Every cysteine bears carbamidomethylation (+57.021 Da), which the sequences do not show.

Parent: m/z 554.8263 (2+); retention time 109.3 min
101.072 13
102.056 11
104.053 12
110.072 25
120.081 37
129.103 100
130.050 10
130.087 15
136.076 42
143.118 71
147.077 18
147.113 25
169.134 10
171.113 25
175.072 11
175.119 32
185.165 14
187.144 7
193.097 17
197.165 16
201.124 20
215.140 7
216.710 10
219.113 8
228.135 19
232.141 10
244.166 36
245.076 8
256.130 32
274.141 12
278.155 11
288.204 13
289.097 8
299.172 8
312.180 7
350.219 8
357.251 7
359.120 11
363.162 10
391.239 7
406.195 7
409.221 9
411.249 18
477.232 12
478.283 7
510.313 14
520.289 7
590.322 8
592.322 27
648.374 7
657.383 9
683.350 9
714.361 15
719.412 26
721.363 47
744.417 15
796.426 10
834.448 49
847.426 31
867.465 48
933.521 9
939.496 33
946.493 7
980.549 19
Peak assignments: y1 at 147.113 | y2 at 278.155 | y3 at 391.239 | y4 at 520.289 | y5 at 683.350 | y6 at 796.426 | y7 at 867.465 | y8 at 980.549 | y1-H2O at 129.103 | y1-NH3 at 130.087 | immonium E at 102.056 | immonium M at 104.053 | immonium Y at 136.076
Sequence: KIALYELMK
ID confidence: 99%
Chemical formula: C52H89N11O13S | Theoretical neutral mass: 1107.6362 Da | Explained intensity: 26% | Bonds covered: 8 of 8 | Organism: Homo sapiens | Precursor neutral mass: 1107.638 Da | Stretches of unproven order: none
Likely interfering peptide: SSVLENFVGR/2 at m/z 554.29, with b2 at 175.072 | y1 at 175.119 | y2 at 232.141 | b3 at 274.141 | y4 at 478.283 | y5 at 592.322 | y6 at 721.363 | y7 at 834.448 | y8 at 933.521

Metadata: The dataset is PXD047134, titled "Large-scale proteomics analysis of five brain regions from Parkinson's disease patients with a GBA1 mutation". Sample: Homo sapiens. Sample conditions: material: brain tissue; clinical group: idiopathic Parkinson's disease. The proteins underwent trypsin digestion. Peptides were fragmented with HCD and the spectra were recorded on Q Exactive HF.